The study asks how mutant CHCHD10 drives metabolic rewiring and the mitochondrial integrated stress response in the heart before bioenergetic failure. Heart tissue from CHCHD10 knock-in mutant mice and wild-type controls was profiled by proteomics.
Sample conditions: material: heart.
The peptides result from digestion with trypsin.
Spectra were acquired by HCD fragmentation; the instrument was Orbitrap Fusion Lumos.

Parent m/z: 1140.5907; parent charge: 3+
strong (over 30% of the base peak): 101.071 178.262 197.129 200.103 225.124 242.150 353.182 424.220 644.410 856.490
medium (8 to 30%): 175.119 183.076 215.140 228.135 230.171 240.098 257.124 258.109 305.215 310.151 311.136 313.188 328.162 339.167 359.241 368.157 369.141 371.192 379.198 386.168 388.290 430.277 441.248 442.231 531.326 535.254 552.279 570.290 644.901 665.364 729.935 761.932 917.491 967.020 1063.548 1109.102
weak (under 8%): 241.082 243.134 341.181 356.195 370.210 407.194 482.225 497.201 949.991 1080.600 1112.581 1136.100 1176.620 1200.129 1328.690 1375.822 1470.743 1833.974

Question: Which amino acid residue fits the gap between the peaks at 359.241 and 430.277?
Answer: It works out to 71.036, which fits alanine (A) (residue mass 71.037).

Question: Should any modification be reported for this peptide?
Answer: Yes. Reportable: oxidation on M17 and a TMTpro tag on K19.

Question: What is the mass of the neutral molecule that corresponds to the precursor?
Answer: Take the m/z, subtract 1.00728, multiply what remains by 3, and you get 3418.750 Da.

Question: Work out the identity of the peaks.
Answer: immonium Q (101.071), y1 (175.119), int. QA (200.103), a2 (215.140), b2-H2O (225.124), int. QV (228.135), int. QE-H2O (240.098), int. LQ (242.150), b2 (243.134), int. QQ (257.124), int. QE (258.109), tag ion (305.215), int. LQA (313.188), int. QAQ (328.162), b3-H2O (353.182), int. QQV (356.195), y3 (359.241), int. QEQ-H2O (368.157), int. QLQ (370.210), b3 (371.192), int. QEQ (386.168), b4-H2O (424.220), y4 (430.277), int. LQAQ (441.248), b4 (442.231), y5 (531.326), b5-H2O (552.279), b5 (570.290), y6 (644.410), y9^2+ (644.901), b6-H2O (665.364), y11-CH4SO^2+ (729.935), y11^2+ (761.932), y8 (856.490), y17^2+ (1112.581), y18^2+ (1176.620), y10 (1375.822), y14-CH4SO (1833.974)

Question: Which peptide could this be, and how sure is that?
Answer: ELQAQLQEQQVQVEMDM[+15.9949]SK[+304.2071]PDLTAALR
Conf.: very likely
Other contenders: ELQAQLQEQQVQVEM[+15.9949]DMSK[+304.2071]PDLTAALR (long shot)
The site of the modification is ambiguous.

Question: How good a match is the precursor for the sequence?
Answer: The error is +3.1 ppm relative to the theoretical m/z of 1140.5872.